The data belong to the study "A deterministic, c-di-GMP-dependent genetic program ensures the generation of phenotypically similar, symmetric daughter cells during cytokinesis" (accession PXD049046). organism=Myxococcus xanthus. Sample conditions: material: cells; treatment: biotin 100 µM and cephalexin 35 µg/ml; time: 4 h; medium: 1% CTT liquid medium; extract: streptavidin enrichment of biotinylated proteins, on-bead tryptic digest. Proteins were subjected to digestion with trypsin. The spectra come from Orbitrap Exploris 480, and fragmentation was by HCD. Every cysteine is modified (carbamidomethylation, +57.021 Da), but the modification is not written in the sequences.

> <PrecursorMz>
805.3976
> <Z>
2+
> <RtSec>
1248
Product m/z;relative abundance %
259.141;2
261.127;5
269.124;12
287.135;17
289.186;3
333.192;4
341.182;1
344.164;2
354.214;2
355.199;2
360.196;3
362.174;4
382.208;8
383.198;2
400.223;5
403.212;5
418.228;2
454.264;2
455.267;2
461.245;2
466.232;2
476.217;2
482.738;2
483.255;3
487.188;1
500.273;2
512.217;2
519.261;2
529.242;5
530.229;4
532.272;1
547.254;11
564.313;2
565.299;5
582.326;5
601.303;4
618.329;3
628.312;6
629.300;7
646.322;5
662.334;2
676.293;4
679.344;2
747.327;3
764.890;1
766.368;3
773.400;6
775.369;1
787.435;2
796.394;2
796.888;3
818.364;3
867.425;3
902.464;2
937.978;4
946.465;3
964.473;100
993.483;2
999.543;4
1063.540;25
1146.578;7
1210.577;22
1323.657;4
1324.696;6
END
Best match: ANTLM[Oxidation]VPTSNFEAAK (confidence 99%)
Modified residues: oxidation on M5; Elemental formula: C69H112N18O24S; Calculated monoisotopic mass: 1608.7818 Da; Precursor error: -0.7 ppm; Intensity explained: 84%; Bond coverage: 10 of 14; Observed mass: 1608.781 Da; Residues whose order the peaks leave open: A1-T3, A13-K15
Peak assignments: 289.186 y3 +AAK, 418.228 y4 +E, 565.299 y5 +F, 679.344 y6 +N, 766.368 y7 +S, 867.425 y8 +T, 964.473 y9 +P, 482.738 y9++, 1063.540 y10 +V, 532.272 y10++, 1210.577 y11 +M[Oxidation], 1323.657 y12 +L, 662.334 y12++, 287.135 b3 +ANT, 400.223 b4 +L, 547.254 b5 +M[Oxidation], 646.322 b6 +V, 946.465 y9-H2O, 1146.578 y11-CH4SO, 269.124 b3-H2O, 382.208 b4-H2O, 383.198 b4-NH3, 483.255 b5-CH4SO, 529.242 b5-H2O, 530.229 b5-NH3, 582.326 b6-CH4SO, 628.312 b6-H2O, 629.300 b6-NH3, 259.141 a3, 519.261 a5, 618.329 a6, 773.400 p-CH4SO++, 796.394 p-H2O++, 796.888 p-NH3++, 261.127 internal LM[Oxidation], 344.164 internal M[Oxidation]VP, 360.196 internal LM[Oxidation]V, 362.174 internal TLM[Oxidation], 461.245 internal TLM[Oxidation]V, 476.217 internal NTLM[Oxidation], 676.293 internal PTSNFE